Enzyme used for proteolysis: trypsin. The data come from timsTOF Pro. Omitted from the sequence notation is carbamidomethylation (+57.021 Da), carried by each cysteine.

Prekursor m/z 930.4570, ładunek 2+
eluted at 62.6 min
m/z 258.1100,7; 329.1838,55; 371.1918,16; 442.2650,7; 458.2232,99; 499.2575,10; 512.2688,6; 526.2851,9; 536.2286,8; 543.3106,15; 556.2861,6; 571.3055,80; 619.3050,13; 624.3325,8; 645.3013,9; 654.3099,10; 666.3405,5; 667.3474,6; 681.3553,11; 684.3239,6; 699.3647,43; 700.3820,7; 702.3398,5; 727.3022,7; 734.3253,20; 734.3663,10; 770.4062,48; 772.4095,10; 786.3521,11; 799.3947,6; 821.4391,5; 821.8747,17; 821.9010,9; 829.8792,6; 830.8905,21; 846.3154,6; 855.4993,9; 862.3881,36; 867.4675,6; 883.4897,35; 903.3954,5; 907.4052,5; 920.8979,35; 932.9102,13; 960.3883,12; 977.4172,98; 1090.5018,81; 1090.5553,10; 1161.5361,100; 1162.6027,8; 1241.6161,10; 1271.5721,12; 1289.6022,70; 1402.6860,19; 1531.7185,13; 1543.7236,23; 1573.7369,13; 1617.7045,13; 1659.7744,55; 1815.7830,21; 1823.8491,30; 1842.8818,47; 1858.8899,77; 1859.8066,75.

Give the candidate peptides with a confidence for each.
SLQEIQALDQDDESLR
P(correct): 0.99
Not ruled out: none found

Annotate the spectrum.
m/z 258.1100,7 internal QE; 329.1838,55 b3; 371.1918,16 internal LQE; 442.2650,7 n/a; 458.2232,99 b4; 499.2575,10 n/a; 512.2688,6 n/a; 526.2851,9 n/a; 536.2286,8 n/a; 543.3106,15 a5; 556.2861,6 n/a; 571.3055,80 b5; 619.3050,13 y5; 624.3325,8 n/a; 645.3013,9 y11^2; 654.3099,10 n/a; 666.3405,5 n/a; 667.3474,6 n/a; 681.3553,11 b6-18; 684.3239,6 n/a; 699.3647,43 b6; 700.3820,7 n/a; 702.3398,5 n/a; 727.3022,7 n/a; 734.3253,20 y6; 734.3663,10 n/a; 770.4062,48 b7; 772.4095,10 n/a; 786.3521,11 n/a; 799.3947,6 n/a; 821.4391,5 n/a; 821.8747,17 y14-17^2; 821.9010,9 n/a; 829.8792,6 n/a; 830.8905,21 n/a; 846.3154,6 n/a; 855.4993,9 n/a; 862.3881,36 y7; 867.4675,6 n/a; 883.4897,35 b8; 903.3954,5 n/a; 907.4052,5 n/a; 920.8979,35 n/a; 932.9102,13 n/a; 960.3883,12 y8-17; 977.4172,98 y8; 1090.5018,81 y9; 1090.5553,10 n/a; 1161.5361,100 y10; 1162.6027,8 n/a; 1241.6161,10 b11; 1271.5721,12 y11-18; 1289.6022,70 y11; 1402.6860,19 y12; 1531.7185,13 y13; 1543.7236,23 n/a; 1573.7369,13 n/a; 1617.7045,13 n/a; 1659.7744,55 y14; 1815.7830,21 n/a; 1823.8491,30 n/a; 1842.8818,47 n/a; 1858.8899,77 n/a; 1859.8066,75 n/a.

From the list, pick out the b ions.
b3, b4, b5, b6, b7, b8 and b11.

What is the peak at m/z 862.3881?
The ion at m/z 862.3881 is y7, corresponding to the last 7 residues (QDDESLR), charge 1+.